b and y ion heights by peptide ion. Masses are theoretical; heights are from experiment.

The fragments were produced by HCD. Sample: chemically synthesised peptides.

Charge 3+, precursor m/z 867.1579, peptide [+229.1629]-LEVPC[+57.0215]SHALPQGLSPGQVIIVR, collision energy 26
175.1190 4 y1+
274.1874 2 y2+
343.2543 2 b1+
387.2714 2 y3+
472.2969 2 b2+
500.3555 2 y4+
526.7734 32 b7++
562.2920 84 b8++
571.3653 6 b3+
618.8340 100 b9++
667.3604 2 b10++
682.4064 27 y13++
727.4825 1 y6+
731.3897 9 b11++
738.9485 6 y14++
759.9005 6 b12++
816.4425 10 b13++
828.4487 3 b5+
842.9965 1 y16++
859.9585 10 b14++
881.5567 17 y8+
915.4807 5 b6+
968.5887 13 y9+
1001.0249 1 b17++
1050.5591 2 b18++
1052.5397 4 b7+
1064.5884 1 y20++
1081.6729 2 y10+
1107.1011 1 b19++
1123.5768 5 b8+
1138.6942 9 y11+
1163.6432 1 b20++
1213.1774 1 b21++
1236.6608 16 b9+
1266.7528 2 y12+
1363.8057 58 y13+
1476.8896 5 y14+
1547.9268 2 y15+

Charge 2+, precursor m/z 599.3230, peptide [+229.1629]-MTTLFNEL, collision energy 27
132.1019 4 y1+
361.2107 2 b1+
375.1874 7 y3+
462.2584 3 b2+
522.2559 3 y4+
563.3060 19 b3+
676.3901 100 b4+
823.4586 68 b5+
937.5015 34 b6+
1066.5441 10 b7+

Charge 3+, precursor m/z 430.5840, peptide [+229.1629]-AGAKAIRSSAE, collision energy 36
148.0604 87 y1+
219.0975 16 y2+
301.2073 13 b1+
314.7026 27 b5++
358.2288 57 b2+
429.2659 81 b3+
431.2431 30 y8++
449.2952 15 b7++
536.3273 54 b9++
549.2627 24 y5+
557.3608 30 b4+
571.8458 48 b10++
662.3468 54 y6+
733.3839 100 y7+

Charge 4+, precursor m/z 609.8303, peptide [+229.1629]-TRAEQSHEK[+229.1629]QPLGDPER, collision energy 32
175.1190 6 y1+
344.2030 2 b4++
401.2143 44 y3+
451.7483 1 b6++
509.2878 2 b9+++
520.2778 1 b7++
551.9739 9 b10+++
573.2627 1 y5+
584.7991 2 b8++
622.0195 4 b12+++
634.8616 2 y9++
641.0267 1 b13+++
679.3690 100 b14+++
754.7341 6 b16+++
783.3995 3 y7+
827.4573 2 b10++
939.9790 2 y14++

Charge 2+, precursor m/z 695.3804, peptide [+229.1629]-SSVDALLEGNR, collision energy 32
175.1190 29 y1+
289.1619 2 y2+
317.2022 19 b1+
346.1833 58 y3+
404.2343 15 b2+
475.2259 8 y4+
503.3027 12 b3+
588.3100 9 y5+
618.3297 93 b4+
689.3668 40 b5+
701.3940 6 y6+
772.4312 100 y7+
802.4508 58 b6+
887.4581 15 y8+
915.5349 32 b7+
986.5266 10 y9+
1044.5775 36 b8+
1073.5586 23 y10+
1101.5989 6 b9+
1215.6418 16 b10+

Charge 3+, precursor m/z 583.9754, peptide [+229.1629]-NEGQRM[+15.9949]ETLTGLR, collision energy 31
175.1190 100 y1+
407.7221 33 b5++
473.2557 67 b2+
660.4039 33 y6+
731.8615 33 b11++
788.4036 33 b12++
789.4465 33 y7+

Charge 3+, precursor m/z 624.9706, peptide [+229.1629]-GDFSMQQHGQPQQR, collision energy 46
175.1190 83 y1+
287.1917 9 b1+
303.1775 9 y2+
402.2186 83 b2+
431.2361 4 y3+
528.2889 43 y4+
549.2870 46 b3+
619.2964 8 y10++
636.3190 100 b4+
656.3475 12 y5+
713.3689 43 y6+
767.3596 24 b5+
850.4278 12 y7+
895.4181 22 b6+
1023.4767 7 b7+

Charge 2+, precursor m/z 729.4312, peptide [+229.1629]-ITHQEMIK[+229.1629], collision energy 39
343.2543 73 b1+
376.2757 100 y1+
444.3019 58 b2+
489.3598 39 y2+
558.3077 16 y7++
581.3608 35 b3+
620.4003 53 y3+
709.4194 38 b4+
749.4429 51 y4+
838.4620 45 b5+
877.5015 56 y5+
969.5025 29 b6+
1014.5604 37 y6+
1082.5865 27 b7+
1115.6080 47 y7+

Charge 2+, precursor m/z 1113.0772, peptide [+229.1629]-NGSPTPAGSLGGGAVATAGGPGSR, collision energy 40
175.1190 37 y1+
262.1510 4 y2+
344.2131 51 b1+
401.2346 59 b2+
416.2252 19 y4+
473.2467 13 y5+
488.2666 100 b3+
530.2681 15 y6+
601.3052 17 y7+
686.3671 46 b5+
702.3529 13 y8+
773.3900 19 y9+
854.4570 12 b7+
872.4584 8 y10+
911.4784 9 b8+
943.4955 7 y11+
998.5104 11 b9+
1000.5170 8 y12+
1057.5385 11 y13+
1111.5945 7 b10+
1114.5599 43 y14+
1168.6160 5 b11+
1227.6440 19 y15+
1282.6589 5 b13+
1314.6760 10 y16+
1353.6960 8 b14+
1371.6975 20 y17+
1442.7346 13 y18+
1452.7644 6 b15+
1523.8015 5 b16+
1539.7874 47 y19+
1640.8351 4 y20+
1695.8864 4 b18+
1737.8878 18 y21+
1824.9199 4 y22+
1881.9413 4 y23+